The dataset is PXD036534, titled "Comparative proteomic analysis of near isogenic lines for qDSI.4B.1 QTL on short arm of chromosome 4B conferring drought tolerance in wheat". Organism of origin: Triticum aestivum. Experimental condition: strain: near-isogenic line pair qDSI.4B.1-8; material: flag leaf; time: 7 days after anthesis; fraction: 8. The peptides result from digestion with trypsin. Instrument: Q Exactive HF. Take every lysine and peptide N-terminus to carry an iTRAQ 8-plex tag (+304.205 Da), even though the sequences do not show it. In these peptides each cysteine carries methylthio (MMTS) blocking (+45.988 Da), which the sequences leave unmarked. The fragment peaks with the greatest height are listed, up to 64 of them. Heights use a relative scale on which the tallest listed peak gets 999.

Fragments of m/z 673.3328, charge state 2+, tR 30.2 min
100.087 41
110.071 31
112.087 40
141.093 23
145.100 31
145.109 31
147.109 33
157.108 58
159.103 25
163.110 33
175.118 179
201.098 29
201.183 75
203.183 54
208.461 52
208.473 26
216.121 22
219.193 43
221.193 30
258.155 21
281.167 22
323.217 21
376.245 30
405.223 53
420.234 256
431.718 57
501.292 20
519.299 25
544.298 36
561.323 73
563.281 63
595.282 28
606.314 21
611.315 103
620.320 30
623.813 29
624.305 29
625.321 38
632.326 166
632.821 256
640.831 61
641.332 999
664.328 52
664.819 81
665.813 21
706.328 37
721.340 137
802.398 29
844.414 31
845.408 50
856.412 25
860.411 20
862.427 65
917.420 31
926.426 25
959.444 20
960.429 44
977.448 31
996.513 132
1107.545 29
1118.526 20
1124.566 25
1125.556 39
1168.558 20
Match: DWDRFM(+15.99)R
P(correct): 0.90
Lower-ranked matches: none
PTMs: oxidation on M6
Formula: C52[13C]7H88N17[15N]O16S
Calculated monoisotopic mass: 1344.6552 Da
Precursor error: -3.1 ppm
Share of listed intensity explained: 50%
Bond coverage: 4 of 6
Order taken from the database: R4-M6
Peaks accounted for:
100.087 41 unassigned
110.071 31 unassigned
112.087 40 immonium R-NH3
141.093 23 unassigned
145.100 31 unassigned
145.109 31 unassigned
147.109 33 unassigned
157.108 58 y1-H2O
159.103 25 unassigned
163.110 33 unassigned
175.118 179 y1
201.098 29 unassigned
201.183 75 unassigned
203.183 54 unassigned
208.461 52 unassigned
208.473 26 unassigned
216.121 22 unassigned
219.193 43 unassigned
221.193 30 unassigned
258.155 21 y2-CH4SO
281.167 22 unassigned
323.217 21 unassigned
376.245 30 unassigned
405.223 53 y3-CH4SO
420.234 256 b1
431.718 57 unassigned
501.292 20 unassigned
519.299 25 unassigned
544.298 36 unassigned
561.323 73 y4-CH4SO
563.281 63 unassigned
595.282 28 unassigned
606.314 21 b2
611.315 103 unassigned
620.320 30 unassigned
623.813 29 unassigned
624.305 29 unassigned
625.321 38 y4
632.326 166 unassigned
632.821 256 unassigned
640.831 61 unassigned
641.332 999 prec-CH4SO++
664.328 52 prec-H2O++
664.819 81 prec-NH3++
665.813 21 unassigned
706.328 37 unassigned
721.340 137 b3
802.398 29 unassigned
844.414 31 unassigned
845.408 50 unassigned
856.412 25 unassigned
860.411 20 b4-NH3
862.427 65 y6-CH4SO
917.420 31 unassigned
926.426 25 y6
959.444 20 unassigned
960.429 44 unassigned
977.448 31 unassigned
996.513 132 unassigned
1107.545 29 b6-CH4SO
1118.526 20 unassigned
1124.566 25 unassigned
1125.556 39 unassigned
1168.558 20 unassigned